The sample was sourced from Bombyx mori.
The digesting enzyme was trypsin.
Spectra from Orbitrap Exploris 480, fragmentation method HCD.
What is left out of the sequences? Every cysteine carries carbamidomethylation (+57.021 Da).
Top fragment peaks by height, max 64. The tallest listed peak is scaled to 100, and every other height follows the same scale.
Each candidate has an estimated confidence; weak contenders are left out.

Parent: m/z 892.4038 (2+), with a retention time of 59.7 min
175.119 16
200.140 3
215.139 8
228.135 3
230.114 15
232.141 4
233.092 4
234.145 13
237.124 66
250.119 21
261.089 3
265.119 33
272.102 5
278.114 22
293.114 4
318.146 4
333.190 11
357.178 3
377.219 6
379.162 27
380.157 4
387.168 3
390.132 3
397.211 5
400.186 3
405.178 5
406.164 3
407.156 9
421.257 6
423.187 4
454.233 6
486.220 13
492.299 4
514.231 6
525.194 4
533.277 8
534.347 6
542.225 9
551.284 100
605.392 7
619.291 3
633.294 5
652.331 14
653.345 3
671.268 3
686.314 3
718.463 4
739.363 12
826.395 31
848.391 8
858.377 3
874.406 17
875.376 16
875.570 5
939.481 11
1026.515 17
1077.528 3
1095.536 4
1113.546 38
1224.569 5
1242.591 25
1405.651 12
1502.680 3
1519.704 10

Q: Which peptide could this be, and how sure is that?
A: TYNYESSLSSTPGYSK
How sure: 0.99

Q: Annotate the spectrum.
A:
y2: 234.145
a2: 237.124
internal YN-CO: 250.119
b2: 265.119
internal YN: 278.114
internal YE: 293.114
internal PGY: 318.146
b3: 379.162
y3: 397.211
internal PGYS: 405.178
internal NYE: 407.156
y4: 454.233
a4: 514.231
b4-NH3: 525.194
y5-H2O: 533.277
b4: 542.225
y5: 551.284
y6: 652.331
b5: 671.268
y7: 739.363
y8: 826.395
y9: 939.481
y10: 1026.515
y11-H2O: 1095.536
y11: 1113.546
y12-H2O: 1224.569
y12: 1242.591
y13: 1405.651
y14-NH3: 1502.680
y14: 1519.704

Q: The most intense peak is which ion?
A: m/z 551.284 is y5: the last 5 residues (PGYSK), charge 1+.

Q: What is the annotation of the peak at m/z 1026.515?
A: m/z 1026.515 is labelled y10, which refers to the last 10 residues (SLSSTPGYSK), charge 1+.

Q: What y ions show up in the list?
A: y2, y3, y4, y5, y6, y7, y8, y9, y10, y11, y12, y13 and y14.